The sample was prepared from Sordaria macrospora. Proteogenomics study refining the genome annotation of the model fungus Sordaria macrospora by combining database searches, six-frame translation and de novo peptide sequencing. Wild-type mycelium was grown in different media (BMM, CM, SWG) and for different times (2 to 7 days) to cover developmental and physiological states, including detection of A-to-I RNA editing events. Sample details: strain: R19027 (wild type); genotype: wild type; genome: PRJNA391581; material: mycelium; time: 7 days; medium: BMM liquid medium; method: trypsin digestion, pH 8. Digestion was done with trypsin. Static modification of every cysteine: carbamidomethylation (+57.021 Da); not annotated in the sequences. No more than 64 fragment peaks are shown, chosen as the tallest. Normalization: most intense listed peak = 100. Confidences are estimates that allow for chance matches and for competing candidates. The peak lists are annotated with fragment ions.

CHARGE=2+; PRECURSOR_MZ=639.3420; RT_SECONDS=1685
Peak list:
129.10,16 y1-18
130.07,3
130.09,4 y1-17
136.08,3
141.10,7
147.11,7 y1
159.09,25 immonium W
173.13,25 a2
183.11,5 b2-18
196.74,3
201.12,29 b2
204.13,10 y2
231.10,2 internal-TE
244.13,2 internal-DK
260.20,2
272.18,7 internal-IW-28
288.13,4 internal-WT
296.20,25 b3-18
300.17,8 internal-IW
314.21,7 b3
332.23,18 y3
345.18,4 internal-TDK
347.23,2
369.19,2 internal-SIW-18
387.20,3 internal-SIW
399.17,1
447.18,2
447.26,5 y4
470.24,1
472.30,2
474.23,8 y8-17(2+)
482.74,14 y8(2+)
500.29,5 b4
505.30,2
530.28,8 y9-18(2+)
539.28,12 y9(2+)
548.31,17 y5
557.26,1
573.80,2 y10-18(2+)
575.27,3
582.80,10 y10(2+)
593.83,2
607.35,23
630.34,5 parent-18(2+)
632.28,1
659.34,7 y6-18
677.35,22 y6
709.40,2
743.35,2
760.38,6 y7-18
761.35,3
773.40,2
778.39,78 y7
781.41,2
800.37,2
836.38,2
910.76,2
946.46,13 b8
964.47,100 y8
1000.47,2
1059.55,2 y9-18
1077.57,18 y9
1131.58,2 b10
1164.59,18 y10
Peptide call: ISIWTETDKGK - 99%
PTMs: none; Elemental formula: C57H92N14O19; Calculated monoisotopic mass: 1276.6663 Da; Bonds covered: 10 of 10; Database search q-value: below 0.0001; Measured neutral mass: 1276.669 Da; Order not fixed by the main ion series: none